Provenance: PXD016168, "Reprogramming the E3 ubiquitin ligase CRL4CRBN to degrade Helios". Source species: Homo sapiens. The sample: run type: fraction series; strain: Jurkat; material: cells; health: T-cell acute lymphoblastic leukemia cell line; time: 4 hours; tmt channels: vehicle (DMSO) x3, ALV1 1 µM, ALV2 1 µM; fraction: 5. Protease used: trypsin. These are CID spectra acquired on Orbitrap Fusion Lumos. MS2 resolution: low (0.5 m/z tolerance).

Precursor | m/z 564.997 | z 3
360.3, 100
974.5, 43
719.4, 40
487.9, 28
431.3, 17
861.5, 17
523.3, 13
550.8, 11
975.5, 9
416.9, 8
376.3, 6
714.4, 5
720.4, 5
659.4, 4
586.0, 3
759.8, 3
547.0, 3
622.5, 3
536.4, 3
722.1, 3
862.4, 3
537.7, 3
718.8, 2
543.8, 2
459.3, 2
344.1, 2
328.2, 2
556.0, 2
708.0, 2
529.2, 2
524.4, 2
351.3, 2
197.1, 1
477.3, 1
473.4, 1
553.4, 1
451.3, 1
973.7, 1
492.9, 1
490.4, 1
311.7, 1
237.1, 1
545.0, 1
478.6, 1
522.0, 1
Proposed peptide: (tmt)-NALADFLPVM(ox)K(tmt) [confident, 99%]
Calculated monoisotopic mass: 1691.9686 Da | Explained intensity: 85% | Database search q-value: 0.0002 | From protein: Mediator of RNA polymerase II transcription subunit 23 (MED23, Q9ULK4) | Organism: Homo sapiens
Peak labels: 360.3 [y4^2+], 376.3 [y1], 416.9 [y5^2+], 431.3 [b6^2+], 487.9 [b7^2+], 523.3 [y2], 524.4 [y2 13C], 536.4 [b8^2+], 586.0 [b9^2+], 622.5 [y3], 659.4 [b10^2+], 714.4 [b5], 719.4 [y4], 720.4 [y4 13C], 861.5 [b6], 862.4 [b6 13C], 974.5 [b7], 975.5 [b7 13C]